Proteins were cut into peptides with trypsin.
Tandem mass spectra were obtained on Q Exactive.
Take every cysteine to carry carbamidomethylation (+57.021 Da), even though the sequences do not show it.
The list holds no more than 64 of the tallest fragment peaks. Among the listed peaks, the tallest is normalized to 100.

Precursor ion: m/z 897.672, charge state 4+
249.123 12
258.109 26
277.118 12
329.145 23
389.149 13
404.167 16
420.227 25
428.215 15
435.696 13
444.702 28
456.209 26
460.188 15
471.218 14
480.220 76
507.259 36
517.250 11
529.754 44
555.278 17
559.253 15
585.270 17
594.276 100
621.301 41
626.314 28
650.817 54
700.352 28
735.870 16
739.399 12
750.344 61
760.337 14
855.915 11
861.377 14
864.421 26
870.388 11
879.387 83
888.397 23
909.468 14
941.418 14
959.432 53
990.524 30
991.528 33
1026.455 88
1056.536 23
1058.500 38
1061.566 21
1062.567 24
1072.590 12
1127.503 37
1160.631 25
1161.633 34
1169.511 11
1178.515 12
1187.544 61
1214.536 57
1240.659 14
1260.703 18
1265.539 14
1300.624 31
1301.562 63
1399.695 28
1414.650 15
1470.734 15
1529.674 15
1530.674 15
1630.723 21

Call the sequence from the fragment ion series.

Precursor m/z 897.672, charge 4+, neutral mass 3586.659 Da.

Take water plus a proton (19.018) as the start and read the y series from the C-terminus:
y(n) 420.227: +401.209 = a gap that this step does not resolve
y(n) 507.259: +87.032 = S
y(n) 621.301: +114.042 = N
y(n) 750.344: +129.043 = E
y(n) 879.387: +129.043 = E
y(n) 1026.455: +147.068 = F
y(n) 1127.503: +101.048 = T
y(n) 1214.536: +87.033 = S
y(n) 1301.562: +87.026 = S
y(n) 1414.650: +113.088 = L/I
y(n) 1529.674: +115.024 = D
y(n) 1630.723: +101.049 = T
What remains between the final y ion and the whole peptide (MH+)? 1956.94 = a gap that this step does not resolve

Take a proton (1.007) as the start and read the b series from the N-terminus:
b(n) 404.167: +403.160 = a gap that this step does not resolve
b(n) 517.250: +113.083 = L/I
b(n) 760.337: +243.087 = tentatively D + Q, or E + N, or G + W, order unknown
b(n) 888.397: +128.060 = Q
b(n) 959.432: +71.035 = A
b(n) 1058.500: +99.068 = V
b(n) 1187.544: +129.044 = E
b(n) 1300.624: +113.080 = L/I
b(n) 1399.695: +99.071 = V
b(n) 1470.734: +71.039 = A

The complement of y 1630.723 lies 487.22 from b 1470.734: a gap that this step does not resolve

These singly charged ions give only part of the sequence: [gap 403.160]L[gap 243.087]QAVELVA[gap 487.22]TDLSSTFEENS[gap 401.209]. Any L could be I.

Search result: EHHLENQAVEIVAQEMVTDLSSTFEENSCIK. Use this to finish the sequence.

- EHH: calculated 403.160, observed 403.160
- EN: calculated 243.086, observed 243.087
- QEMV: calculated 487.210, observed 487.22
- C[+57.0215]IK: calculated 401.210, observed 401.209
The peptide's calculated mass is 3586.656 Da.

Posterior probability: 0.99
Fragment ions: 420.227 y3, 507.259 y4, 621.301 y5, 750.344 y6, 879.387 y7, 1026.455 y8, 1127.503 y9, 1214.536 y10, 1301.562 y11, 1414.650 y12, 1529.674 y13, 1630.723 y14, 404.167 b3, 517.250 b4, 760.337 b6, 888.397 b7, 444.702 b7^2+, 959.432 b8, 480.220 b8^2+, 1058.500 b9, 529.754 b9^2+, 1187.544 b10, 594.276 b10^2+, 1300.624 b11, 650.817 b11^2+, 1399.695 b12, 700.352 b12^2+, 1470.734 b13, 735.870 b13^2+, 864.421 b15^2+, 861.377 y7-H2O, 870.388 b7-H2O, 435.696 b7-H2O^2+, 941.418 b8-H2O, 471.218 b8-H2O^2+, 585.270 b10-H2O^2+, 249.123 internal TF, 258.109 internal QE, 277.118 internal FE, 329.145 internal AQE, 389.149 internal QEM, 428.215 internal QAVE, 460.188 internal AQEM, 1530.674 y13 isotope